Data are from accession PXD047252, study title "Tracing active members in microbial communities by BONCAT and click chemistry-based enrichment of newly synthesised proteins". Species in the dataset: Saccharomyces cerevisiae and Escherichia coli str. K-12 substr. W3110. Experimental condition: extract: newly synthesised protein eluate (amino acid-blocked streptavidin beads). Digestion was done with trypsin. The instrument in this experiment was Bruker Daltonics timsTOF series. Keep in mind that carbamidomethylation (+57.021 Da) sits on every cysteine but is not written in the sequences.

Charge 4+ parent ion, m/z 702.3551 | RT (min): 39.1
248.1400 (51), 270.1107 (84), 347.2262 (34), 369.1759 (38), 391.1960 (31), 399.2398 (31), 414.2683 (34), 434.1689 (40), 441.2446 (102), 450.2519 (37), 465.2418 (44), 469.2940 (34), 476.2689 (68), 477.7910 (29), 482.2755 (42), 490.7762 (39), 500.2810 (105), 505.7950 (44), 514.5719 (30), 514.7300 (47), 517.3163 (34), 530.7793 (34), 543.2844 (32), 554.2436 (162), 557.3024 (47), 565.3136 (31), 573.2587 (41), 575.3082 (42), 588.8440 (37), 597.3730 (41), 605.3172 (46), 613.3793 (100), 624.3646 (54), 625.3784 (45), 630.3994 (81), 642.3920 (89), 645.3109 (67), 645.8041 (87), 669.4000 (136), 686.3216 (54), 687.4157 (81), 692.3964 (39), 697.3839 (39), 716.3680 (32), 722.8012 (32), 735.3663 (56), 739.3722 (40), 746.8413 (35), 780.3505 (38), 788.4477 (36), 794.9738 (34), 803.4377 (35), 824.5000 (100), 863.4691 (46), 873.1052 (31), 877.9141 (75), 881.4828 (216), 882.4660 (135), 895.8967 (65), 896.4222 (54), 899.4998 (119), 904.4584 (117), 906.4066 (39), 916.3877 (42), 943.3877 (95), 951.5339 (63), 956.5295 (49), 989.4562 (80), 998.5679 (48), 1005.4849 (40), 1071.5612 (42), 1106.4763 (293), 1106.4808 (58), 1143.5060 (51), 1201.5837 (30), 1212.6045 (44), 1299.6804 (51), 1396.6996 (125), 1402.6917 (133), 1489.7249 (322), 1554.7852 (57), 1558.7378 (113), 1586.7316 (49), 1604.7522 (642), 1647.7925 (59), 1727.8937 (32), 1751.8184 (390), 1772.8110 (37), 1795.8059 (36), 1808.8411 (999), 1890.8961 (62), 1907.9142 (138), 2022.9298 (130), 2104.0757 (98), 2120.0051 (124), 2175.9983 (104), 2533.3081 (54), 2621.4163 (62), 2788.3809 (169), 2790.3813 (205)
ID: QFKLLGPDVGFDSINDRPMAEELSK - 99%
Molecular formula: C124H196N32O40S; Calculated mass: 2805.4007 Da; Protein match: Uronate isomerase (uxaC, Q8XAI7); Location: 308-332
Peak identities: [(248.1400, "a2"), (347.2262, "y3"), (369.1759, "int(GPDV)"), (441.2446, "b8-H2O²⁺"), (450.2519, "b8²⁺"), (476.2689, "y4"), (490.7762, "b9-H2O²⁺"), (500.2810, "b4-NH3"), (517.3163, "b4"), (530.7793, "y9²⁺"), (605.3172, "y5"), (613.3793, "b5-NH3"), (630.3994, "b5"), (645.3109, "y11²⁺"), (669.4000, "b6-H2O"), (687.4157, "b6"), (881.4828, "b8-H2O"), (882.4660, "b8-NH3"), (896.4222, "y16-NH3²⁺"), (899.4998, "b8"), (904.4584, "y8"), (998.5679, "b9"), (1299.6804, "b12-H2O"), (1402.6917, "y12"), (1489.7249, "y13"), (1586.7316, "y14-H2O"), (1604.7522, "y14"), (1751.8184, "y15"), (1808.8411, "y16"), (1890.8961, "y17-NH3"), (1907.9142, "y17"), (2022.9298, "y18"), (2120.0051, "y19")]